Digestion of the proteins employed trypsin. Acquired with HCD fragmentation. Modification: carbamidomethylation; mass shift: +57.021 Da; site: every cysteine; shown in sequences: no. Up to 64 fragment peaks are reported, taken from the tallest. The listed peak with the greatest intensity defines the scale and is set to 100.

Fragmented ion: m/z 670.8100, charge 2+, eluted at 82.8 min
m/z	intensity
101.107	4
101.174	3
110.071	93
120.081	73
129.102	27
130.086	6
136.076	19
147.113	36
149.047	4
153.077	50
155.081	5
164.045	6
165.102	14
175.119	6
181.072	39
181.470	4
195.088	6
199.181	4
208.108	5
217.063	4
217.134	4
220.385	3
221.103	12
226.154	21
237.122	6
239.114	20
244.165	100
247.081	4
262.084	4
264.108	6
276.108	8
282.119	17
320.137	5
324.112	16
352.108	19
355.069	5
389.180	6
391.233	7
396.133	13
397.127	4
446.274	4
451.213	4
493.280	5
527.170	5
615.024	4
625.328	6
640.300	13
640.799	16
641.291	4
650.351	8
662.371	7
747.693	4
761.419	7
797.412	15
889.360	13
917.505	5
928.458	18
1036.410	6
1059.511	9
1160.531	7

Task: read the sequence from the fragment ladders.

Neutral mass 1339.605 Da (precursor m/z 670.8100, 2+).

Beginning at water plus a proton (19.018), read the y ions from the C-terminus:
y1 147.113: +128.095 = K
y2 244.165: +97.052 = P
y3 391.233: +147.068 = F
y 650.351: +259.118 = tentatively C(+57.02) + V, or K + M, or M + Q, order unknown
y 797.412: +147.061 = F
y 928.458: +131.046 = M
What remains between the final y ion and the whole peptide (MH+)? 412.15 = residues left unassigned

b series, read from the N-terminus, beginning at a proton (1.007):
b1 181.072: +180.065 = H with the terminal +43.01
b2 282.119: +101.047 = T

Between the cleavages of b 282.119 and y 928.458, by the precursor mass: 131.04 = M

These singly charged ions give only part of the sequence: (carb)-HTMMF(259.118 Da)FPK.

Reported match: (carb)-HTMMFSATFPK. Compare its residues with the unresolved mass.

The gap of 259.118 is SAT, calculated 259.117.
Calculated mass 1339.605 Da; observed 1339.605 Da.

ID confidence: almost certain, 99%
Identified fragments: 101.107: imm. K | 110.071: imm. H | 120.081: imm. F | 129.102: y1-H2O | 130.086: y1-NH3 | 147.113: y1 | 153.077: a1 | 181.072: b1 | 226.154: y2-H2O | 244.165: y2 | 264.108: b2-H2O | 282.119: b2 | 391.233: y3 | 650.351: y6 | 797.412: y7 | 928.458: y8